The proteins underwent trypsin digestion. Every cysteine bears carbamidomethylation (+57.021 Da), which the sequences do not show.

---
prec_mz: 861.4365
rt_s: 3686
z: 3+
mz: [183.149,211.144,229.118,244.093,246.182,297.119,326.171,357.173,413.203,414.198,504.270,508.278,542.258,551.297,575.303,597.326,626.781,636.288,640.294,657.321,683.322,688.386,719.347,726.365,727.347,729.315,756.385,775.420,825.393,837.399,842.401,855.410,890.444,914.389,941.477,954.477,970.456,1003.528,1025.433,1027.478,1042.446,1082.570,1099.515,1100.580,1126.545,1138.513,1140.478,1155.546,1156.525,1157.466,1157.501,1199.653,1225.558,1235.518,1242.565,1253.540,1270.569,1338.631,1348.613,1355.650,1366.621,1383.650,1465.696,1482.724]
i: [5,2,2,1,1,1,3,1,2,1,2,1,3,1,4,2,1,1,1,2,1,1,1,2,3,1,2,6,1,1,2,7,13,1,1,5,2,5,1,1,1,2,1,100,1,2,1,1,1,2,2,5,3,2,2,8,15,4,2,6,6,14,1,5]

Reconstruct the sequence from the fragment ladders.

The neutral mass is 2581.288 Da for the 3+ precursor at m/z 861.4365.

Series: y; read from: C-terminus; start: water plus a proton (19.018):
y2 246.182: +227.164 = a mass that would fit K + V
y4 504.270: +258.088 = tentatively E + E
y5 575.303: +71.033 = A
y6 688.386: +113.083 = L/I
y7 775.420: +87.034 = S
y8 890.444: +115.024 = D
y9 1003.528: +113.084 = L/I
y10 1100.580: +97.052 = P
y11 1199.653: +99.073 = V
The last y ion falls 1382.64 short of MH+, which corresponds to unidentified residues

b series | from N-terminus | start H+ (1.007):
b2 229.118: +228.111 = a mass that would fit D + L/I, or E + V, or M + P
b3 357.173: +128.055 = Q
b4 414.198: +57.025 = G
b5 542.258: +128.060 = Q
b7 727.347: +185.089 = a mass that would fit A + N, or G + Q
b9 970.456: +243.109 = a mass that would fit D + K, or G + W
b10 1099.515: +129.059 = E
b11 1156.525: +57.010 = G
b12 1270.569: +114.044 = N
b13 1383.650: +113.081 = L/I
b14 1482.724: +99.074 = V

Putting the steps together: <228.111>QGQ<185.089><243.109>EGNLVPLDSLA<258.088><227.164>. This is not a full sequence. Each L may be isoleucine.

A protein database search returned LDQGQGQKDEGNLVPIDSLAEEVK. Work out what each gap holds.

228.111 Da is LD, whose residues add up to 228.111.
185.089 Da is GQ, whose residues add up to 185.080.
243.109 Da is KD, whose residues add up to 243.122.
258.088 Da is EE, whose residues add up to 258.085.
227.164 Da is VK, whose residues add up to 227.163.
Total: 2581.287 Da calculated, 2581.288 Da from the precursor.

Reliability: 0.99
Peak assignments: 1100.580 -> y10, 1270.569 -> b12, 1383.650 -> b13, 890.444 -> y8, 1253.540 -> b12-NH3, 1355.650 -> a13, 1366.621 -> b13-NH3, 775.420 -> y7, 1199.653 -> y11, 183.149 -> internal-PI-CO, 1482.724 -> b14, 1003.528 -> y9, 575.303 -> y5, 326.171 -> internal-PID, 727.347 -> b7, 542.258 -> b5, 970.456 -> b9, 504.270 -> y4, 1082.570 -> y10-H2O, 1138.513 -> b11-H2O, 1242.565 -> a12, 413.203 -> internal-PIDS, 211.144 -> internal-PI, 229.118 -> b2, 597.326 -> internal-PIDSLA, 357.173 -> b3, 688.386 -> y6, 626.781 -> b12-H2O^2, 1156.525 -> b11, 1099.515 -> b10, 1465.696 -> b14-NH3, 414.198 -> b4, 246.182 -> y2, 683.322 -> b13-H2O^2, 244.093 -> internal-DQ